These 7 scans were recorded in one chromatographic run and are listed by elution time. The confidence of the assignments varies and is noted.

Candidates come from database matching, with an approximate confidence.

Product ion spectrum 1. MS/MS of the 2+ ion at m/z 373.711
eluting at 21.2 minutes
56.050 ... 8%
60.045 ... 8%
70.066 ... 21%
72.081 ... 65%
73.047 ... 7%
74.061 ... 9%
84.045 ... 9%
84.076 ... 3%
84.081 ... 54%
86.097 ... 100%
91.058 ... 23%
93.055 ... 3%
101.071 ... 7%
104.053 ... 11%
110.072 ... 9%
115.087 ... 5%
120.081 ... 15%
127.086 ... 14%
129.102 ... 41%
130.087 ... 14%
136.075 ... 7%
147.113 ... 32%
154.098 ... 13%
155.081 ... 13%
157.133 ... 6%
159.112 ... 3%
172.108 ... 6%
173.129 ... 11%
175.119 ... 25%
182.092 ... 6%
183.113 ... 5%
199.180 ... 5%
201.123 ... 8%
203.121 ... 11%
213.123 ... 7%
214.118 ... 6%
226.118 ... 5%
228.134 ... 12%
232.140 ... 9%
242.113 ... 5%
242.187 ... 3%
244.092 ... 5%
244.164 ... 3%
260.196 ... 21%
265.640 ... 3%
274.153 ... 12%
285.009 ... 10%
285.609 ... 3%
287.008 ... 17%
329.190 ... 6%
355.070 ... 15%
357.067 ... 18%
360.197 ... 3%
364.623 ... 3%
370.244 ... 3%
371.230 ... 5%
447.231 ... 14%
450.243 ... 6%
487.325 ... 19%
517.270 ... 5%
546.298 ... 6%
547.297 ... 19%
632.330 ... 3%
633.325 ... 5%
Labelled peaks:
  175.119 y1
  232.140 y2
  360.197 y4
  447.231 y5
  546.298 y6
  633.325 y7
  201.123 b2
  183.113 b2-H2O
  173.129 a2
  60.045 imm. S
  72.081 imm. V
  86.097 imm. L/I
Candidates:
1) LSVSGAGR	0.90
Modifications: none; Chemical formula: C30H55N11O11; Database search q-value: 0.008; Taxon: Dreissena polymorpha

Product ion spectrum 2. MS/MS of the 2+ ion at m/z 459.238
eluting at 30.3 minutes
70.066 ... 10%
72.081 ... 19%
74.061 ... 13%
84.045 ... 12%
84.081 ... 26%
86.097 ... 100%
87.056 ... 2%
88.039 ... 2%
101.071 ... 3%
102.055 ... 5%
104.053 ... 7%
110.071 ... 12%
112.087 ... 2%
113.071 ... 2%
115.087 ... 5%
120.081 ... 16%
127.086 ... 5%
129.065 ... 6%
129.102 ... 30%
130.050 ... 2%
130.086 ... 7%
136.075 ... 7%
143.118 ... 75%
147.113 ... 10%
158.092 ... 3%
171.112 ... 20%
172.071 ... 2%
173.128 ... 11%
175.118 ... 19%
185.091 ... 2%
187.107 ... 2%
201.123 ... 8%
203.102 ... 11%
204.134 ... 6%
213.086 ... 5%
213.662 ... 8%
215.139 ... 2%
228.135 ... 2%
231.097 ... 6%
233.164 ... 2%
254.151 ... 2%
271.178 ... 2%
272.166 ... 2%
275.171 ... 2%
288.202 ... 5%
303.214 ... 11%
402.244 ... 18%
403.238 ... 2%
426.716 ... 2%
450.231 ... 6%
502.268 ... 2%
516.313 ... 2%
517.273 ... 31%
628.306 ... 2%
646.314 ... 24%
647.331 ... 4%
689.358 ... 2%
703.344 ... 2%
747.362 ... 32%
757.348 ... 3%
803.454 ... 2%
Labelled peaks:
  175.118 y1
  288.202 y2
  402.244 y3
  646.314 y5
  747.362 y6
  171.112 b2
  158.092 y1-NH3
  271.178 y2-NH3
  628.306 y5-H2O
  254.151 b3-H2O
  143.118 a2
  450.231 prec-H2O^2
  173.128 VT-CO internal
  201.123 VT internal
  228.135 NI internal
  72.081 imm. V
  74.061 imm. T
  84.045 imm. E-H2O
  86.097 imm. L/I
  87.056 imm. N
  88.039 imm. D
  102.055 imm. E
  112.087 imm. R-NH3
Candidates:
1) AVTDENIR	0.75

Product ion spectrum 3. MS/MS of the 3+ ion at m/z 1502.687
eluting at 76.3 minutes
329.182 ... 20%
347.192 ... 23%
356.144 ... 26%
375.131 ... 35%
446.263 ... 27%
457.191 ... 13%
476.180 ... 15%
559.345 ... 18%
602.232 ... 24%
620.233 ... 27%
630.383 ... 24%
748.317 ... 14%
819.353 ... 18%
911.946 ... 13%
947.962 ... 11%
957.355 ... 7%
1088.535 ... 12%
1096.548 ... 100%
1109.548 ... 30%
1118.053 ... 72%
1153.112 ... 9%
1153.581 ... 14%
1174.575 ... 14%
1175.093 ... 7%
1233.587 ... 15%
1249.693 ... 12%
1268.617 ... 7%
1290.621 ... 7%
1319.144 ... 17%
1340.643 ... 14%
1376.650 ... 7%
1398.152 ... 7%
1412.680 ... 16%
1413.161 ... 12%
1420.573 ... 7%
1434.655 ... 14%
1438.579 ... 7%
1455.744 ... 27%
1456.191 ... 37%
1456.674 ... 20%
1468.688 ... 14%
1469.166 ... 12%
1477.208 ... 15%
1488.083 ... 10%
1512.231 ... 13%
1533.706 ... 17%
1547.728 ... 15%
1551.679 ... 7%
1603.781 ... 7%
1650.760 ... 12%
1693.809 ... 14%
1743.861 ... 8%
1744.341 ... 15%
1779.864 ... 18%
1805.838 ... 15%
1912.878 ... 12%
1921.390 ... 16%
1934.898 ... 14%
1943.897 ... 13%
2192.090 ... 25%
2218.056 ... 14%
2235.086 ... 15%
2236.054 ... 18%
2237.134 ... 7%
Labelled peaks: nothing assigned
Candidates: no confident match

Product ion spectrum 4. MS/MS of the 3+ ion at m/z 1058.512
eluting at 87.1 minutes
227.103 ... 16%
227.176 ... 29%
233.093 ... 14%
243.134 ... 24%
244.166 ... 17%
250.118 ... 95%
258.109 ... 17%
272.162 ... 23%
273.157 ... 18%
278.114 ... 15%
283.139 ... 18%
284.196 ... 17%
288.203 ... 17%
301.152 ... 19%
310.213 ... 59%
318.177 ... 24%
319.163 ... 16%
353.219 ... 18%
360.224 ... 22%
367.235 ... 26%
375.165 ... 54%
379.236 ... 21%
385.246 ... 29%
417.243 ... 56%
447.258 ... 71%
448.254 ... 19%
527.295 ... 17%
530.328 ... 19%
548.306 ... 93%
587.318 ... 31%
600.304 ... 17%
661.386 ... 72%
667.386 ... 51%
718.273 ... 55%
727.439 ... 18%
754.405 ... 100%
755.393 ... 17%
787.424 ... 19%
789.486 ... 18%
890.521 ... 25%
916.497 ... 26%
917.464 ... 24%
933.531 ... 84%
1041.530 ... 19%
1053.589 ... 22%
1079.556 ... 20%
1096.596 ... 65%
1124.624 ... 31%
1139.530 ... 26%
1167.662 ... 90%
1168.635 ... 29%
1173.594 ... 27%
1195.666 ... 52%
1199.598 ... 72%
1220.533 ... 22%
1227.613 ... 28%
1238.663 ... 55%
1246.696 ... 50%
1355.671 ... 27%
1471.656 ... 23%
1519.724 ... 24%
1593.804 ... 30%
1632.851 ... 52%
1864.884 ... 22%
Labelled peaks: nothing assigned
Candidates: no reliable match

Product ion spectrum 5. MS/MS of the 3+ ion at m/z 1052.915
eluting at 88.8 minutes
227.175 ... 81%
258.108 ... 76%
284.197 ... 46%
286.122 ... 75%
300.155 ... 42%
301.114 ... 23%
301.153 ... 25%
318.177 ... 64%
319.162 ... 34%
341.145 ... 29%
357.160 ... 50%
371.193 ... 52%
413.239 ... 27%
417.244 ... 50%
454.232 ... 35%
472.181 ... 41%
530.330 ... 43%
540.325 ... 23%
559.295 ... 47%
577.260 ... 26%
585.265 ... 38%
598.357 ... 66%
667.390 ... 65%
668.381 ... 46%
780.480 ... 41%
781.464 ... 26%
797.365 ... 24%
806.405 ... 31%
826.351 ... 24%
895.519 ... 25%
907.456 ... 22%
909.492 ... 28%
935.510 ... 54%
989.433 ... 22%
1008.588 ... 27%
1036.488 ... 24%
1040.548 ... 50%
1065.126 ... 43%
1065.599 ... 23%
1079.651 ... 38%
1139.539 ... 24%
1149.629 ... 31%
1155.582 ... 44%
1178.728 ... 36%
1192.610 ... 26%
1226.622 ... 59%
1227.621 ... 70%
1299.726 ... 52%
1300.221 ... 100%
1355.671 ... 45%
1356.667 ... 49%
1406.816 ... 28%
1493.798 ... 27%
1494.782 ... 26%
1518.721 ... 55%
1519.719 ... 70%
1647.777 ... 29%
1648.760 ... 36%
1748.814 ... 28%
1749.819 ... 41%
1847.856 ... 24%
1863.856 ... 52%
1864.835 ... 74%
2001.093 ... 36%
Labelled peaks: nothing assigned
Candidates: unassigned
Seems to contain ions of: ILGEATMYADNIDTEYEADMELHLVNGK [z=3] - b2 227.175, b3 284.197, y3 318.177, b4 413.239, y4 417.244, y5 530.330, y6 667.390, y10 1155.582, y11 1226.622, y12 1355.671, y13 1518.721, y14 1647.777, y15 1748.814

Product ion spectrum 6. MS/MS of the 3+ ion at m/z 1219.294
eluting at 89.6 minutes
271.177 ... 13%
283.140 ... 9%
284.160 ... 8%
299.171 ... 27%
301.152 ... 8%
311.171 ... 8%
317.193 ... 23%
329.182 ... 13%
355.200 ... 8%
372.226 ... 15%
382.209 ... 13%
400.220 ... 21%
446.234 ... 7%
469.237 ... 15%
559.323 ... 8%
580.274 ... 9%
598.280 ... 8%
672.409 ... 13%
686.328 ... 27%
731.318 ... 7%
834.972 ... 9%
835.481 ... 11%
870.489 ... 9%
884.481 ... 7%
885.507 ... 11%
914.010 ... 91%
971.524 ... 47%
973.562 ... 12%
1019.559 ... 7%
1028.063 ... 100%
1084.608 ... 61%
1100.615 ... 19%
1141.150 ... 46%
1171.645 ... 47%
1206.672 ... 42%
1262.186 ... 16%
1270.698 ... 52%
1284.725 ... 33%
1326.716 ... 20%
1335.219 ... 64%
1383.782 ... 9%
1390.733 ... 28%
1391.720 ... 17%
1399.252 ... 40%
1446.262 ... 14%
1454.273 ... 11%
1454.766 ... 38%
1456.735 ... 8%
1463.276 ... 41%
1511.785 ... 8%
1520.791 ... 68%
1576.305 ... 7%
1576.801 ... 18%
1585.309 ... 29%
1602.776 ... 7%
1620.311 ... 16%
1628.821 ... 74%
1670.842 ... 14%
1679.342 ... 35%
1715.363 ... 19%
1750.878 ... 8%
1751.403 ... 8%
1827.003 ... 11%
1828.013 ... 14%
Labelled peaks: nothing assigned
Candidates: no confident match

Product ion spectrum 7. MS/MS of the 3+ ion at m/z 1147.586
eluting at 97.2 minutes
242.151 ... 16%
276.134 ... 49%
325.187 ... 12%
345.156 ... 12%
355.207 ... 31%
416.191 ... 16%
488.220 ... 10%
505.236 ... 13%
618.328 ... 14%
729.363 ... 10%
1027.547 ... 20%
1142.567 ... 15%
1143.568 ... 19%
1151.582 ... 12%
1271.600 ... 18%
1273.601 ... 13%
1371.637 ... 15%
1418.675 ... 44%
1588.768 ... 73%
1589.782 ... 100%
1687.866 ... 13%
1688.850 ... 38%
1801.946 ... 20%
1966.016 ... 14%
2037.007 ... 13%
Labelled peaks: nothing assigned
Candidates: none found
Seems to contain ions of: FQSAAIGALQEASEAYLVGLFEDTNLC[Carbamidomethyl]AIHAK [z=3] - b2 276.134, y3 355.207, b6 618.328, y10 1142.567, y11 1271.600, y12 1418.675

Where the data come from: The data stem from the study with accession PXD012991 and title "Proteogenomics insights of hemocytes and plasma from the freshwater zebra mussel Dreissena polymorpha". This sample is of Dreissena polymorpha origin. The peptides come from proteins digested with trypsin. Which instrument? Q Exactive.